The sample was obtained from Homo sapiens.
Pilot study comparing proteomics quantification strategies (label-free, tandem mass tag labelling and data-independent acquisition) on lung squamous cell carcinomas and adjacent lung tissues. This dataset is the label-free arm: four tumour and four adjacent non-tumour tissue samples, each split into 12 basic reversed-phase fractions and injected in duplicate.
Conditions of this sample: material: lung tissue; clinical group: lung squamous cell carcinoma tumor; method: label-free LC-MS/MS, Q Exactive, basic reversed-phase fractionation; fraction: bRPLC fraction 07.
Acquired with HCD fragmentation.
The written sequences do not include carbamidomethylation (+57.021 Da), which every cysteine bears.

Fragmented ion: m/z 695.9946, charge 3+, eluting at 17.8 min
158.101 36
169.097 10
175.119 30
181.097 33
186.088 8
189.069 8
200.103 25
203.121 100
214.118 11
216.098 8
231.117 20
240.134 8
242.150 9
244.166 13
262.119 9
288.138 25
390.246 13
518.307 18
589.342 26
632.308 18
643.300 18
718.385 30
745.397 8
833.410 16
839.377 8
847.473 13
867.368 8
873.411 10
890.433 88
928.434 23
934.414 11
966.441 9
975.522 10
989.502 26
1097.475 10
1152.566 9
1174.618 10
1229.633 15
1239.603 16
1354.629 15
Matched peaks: 175.119 -> y1 +R, 390.246 -> y3 +SK, 518.307 -> y4 +Q, 589.342 -> y5 +A, 718.385 -> y6 +E, 833.410 -> y7 +D, 890.433 -> y8 +G, 989.502 -> y9 +V, 1152.566 -> y10 +Y, 1239.603 -> y11 +S, 1354.629 -> y12 +D, 928.434 -> y17^2+, 231.117 -> b2 +MV, 288.138 -> b3 +G, 934.414 -> b9, 1097.475 -> b10 +Y, 873.411 -> y8-NH3, 203.121 -> a2, 186.088 -> int(GQ), 189.069 -> int(GM), 200.103 -> int(AQ), 216.098 -> int(QS)
Potential peptides:
* MVGMGQKDSYVGDEAQSKR: high
Mods: none; Residues whose order the peaks leave open: M1-V2, M4-K7, S17-K18